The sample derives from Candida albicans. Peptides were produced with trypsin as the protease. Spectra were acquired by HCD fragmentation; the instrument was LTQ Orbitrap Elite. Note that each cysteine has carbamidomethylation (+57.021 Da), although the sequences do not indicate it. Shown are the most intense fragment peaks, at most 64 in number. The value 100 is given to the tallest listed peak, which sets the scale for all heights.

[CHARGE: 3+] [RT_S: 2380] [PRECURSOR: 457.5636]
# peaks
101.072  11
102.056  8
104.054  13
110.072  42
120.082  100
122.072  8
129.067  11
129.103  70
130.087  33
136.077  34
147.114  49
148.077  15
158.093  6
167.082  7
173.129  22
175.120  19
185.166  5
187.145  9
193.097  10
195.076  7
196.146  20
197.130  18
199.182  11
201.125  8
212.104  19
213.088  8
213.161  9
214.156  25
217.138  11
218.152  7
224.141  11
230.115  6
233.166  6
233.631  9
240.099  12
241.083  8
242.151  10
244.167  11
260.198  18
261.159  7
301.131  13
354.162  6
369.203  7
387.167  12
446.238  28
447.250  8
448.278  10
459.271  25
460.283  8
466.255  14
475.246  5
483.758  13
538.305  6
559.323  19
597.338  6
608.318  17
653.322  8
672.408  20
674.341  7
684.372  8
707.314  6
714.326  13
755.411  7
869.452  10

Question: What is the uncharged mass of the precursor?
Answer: By the relation M = (m/z − 1.00728) × 3, M is 1369.669 Da.

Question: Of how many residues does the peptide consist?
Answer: Residue count: 12.

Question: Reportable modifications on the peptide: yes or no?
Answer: No reportable modification.

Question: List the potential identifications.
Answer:
#1 QEFPNASHAELK [99%]

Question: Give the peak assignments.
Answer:
101.07 a1
102.06 imm. E
110.07 imm. H
120.08 imm. F
129.10 y1-H2O
130.09 y1-NH3
147.11 y1
230.12 a2
240.10 b2-H2O
241.08 b2-NH3
260.20 y2
369.20 y7-H2O²⁺
387.17 b3-H2O
460.28 y4
475.25 y9-NH3²⁺
483.76 y9²⁺
597.34 y5
684.37 y6
755.41 y7
869.45 y8

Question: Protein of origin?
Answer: Protein-transporting protein (SEC63, A0A1D8PSM6), residues 282 to 293.

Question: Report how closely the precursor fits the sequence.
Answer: m/z calculated: 457.5615. Resulting error: +4.6 ppm.